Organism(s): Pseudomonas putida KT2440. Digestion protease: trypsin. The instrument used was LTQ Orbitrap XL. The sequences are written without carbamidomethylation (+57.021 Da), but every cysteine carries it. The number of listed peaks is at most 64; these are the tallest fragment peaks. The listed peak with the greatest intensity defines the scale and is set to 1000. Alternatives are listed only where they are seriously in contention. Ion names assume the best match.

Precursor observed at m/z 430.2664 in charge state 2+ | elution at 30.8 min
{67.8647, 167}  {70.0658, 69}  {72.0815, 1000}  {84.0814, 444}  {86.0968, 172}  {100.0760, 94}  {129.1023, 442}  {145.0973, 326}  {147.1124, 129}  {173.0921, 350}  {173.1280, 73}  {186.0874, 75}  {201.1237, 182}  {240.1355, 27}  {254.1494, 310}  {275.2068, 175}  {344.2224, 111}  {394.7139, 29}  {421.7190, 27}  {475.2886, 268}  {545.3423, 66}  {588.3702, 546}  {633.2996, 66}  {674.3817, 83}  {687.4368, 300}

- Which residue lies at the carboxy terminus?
  Lysine [K].

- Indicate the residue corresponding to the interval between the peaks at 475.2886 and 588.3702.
  The step is 113.0816; leucine or isoleucine (L/I) has residue mass 113.0841 and matches it.

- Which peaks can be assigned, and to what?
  {"y1": 147.11, "y2": 275.21, "y4": 475.29, "y5": 588.37, "y6": 687.44, "y6²⁺": 344.22, "b2": 173.09, "y1-H2O": 129.10, "b3-H2O": 254.15, "a2": 145.10, "int. TV-CO": 173.13, "int. TV": 201.12, "Imm-V": 72.08, "Imm-K-NH3": 84.08, "Imm-L/I": 86.10}

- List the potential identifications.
  ATVLAEKK
Chance of being right: 99%

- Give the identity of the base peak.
  The ion Imm-V gives the peak at m/z 72.0815; it corresponds to the immonium ion of valine.

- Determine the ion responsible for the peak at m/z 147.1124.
  It is y1 at m/z 147.1124: the last residue (K), charge 1+.

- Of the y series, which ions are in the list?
  y1, y2, y4, y5 and y6.

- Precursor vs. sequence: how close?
  We calculate m/z 430.2660, so the error is +0.9 ppm.